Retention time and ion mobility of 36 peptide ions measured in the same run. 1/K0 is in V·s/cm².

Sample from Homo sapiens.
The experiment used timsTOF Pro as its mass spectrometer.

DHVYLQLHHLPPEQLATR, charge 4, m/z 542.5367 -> 1/K0 0.824, RT 49.4 min
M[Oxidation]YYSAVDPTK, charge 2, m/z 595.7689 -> 1/K0 0.893, RT 33.8 min
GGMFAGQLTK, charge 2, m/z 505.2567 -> 1/K0 0.850, RT 40.8 min
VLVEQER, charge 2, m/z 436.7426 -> 1/K0 0.795, RT 21.3 min
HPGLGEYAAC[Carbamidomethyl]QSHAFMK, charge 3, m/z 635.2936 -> 1/K0 0.917, RT 41.2 min
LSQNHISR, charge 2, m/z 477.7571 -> 1/K0 0.822, RT 2.7 min
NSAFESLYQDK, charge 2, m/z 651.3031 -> 1/K0 0.947, RT 47.5 min
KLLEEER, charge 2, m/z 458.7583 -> 1/K0 0.830, RT 15.8 min
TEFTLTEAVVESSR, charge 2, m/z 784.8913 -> 1/K0 1.045, RT 64.0 min
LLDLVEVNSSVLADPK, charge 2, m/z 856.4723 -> 1/K0 1.125, RT 80.5 min
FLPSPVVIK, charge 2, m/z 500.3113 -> 1/K0 0.828, RT 59.6 min
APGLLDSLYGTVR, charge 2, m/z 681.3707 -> 1/K0 0.981, RT 75.1 min
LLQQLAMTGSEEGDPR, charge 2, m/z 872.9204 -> 1/K0 1.087, RT 53.4 min
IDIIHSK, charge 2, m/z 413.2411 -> 1/K0 0.788, RT 24.9 min
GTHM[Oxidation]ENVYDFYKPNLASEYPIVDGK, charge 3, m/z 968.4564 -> 1/K0 1.079, RT 67.3 min
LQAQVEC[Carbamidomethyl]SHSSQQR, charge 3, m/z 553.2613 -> 1/K0 0.847, RT 17.1 min
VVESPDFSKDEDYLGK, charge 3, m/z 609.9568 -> 1/K0 0.853, RT 50.6 min
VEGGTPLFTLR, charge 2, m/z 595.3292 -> 1/K0 0.887, RT 60.8 min
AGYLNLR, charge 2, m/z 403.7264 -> 1/K0 0.787, RT 38.2 min
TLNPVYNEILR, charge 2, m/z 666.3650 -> 1/K0 0.962, RT 63.1 min
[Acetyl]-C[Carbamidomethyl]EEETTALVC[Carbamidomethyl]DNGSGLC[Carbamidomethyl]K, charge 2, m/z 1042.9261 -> 1/K0 1.244, RT 59.2 min
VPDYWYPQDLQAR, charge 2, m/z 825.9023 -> 1/K0 1.080, RT 65.3 min
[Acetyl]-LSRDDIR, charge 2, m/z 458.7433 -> 1/K0 0.826, RT 21.0 min
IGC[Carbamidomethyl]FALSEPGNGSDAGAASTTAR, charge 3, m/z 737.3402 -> 1/K0 1.025, RT 52.6 min
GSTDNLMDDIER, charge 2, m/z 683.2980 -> 1/K0 0.971, RT 53.0 min
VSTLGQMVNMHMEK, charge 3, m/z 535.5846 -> 1/K0 0.810, RT 50.6 min
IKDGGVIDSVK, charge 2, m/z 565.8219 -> 1/K0 0.930, RT 28.7 min
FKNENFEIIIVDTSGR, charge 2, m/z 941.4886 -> 1/K0 1.143, RT 66.9 min
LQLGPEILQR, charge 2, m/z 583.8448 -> 1/K0 0.910, RT 62.2 min
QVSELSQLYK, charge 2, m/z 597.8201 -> 1/K0 0.907, RT 47.1 min
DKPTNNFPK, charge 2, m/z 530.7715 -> 1/K0 0.853, RT 18.2 min
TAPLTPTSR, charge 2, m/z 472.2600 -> 1/K0 0.819, RT 22.8 min
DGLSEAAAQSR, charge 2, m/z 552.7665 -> 1/K0 0.872, RT 26.5 min
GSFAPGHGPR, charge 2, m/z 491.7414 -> 1/K0 0.842, RT 15.0 min
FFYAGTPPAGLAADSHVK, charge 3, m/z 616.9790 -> 1/K0 0.945, RT 55.9 min
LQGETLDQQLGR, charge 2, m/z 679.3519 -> 1/K0 0.947, RT 40.9 min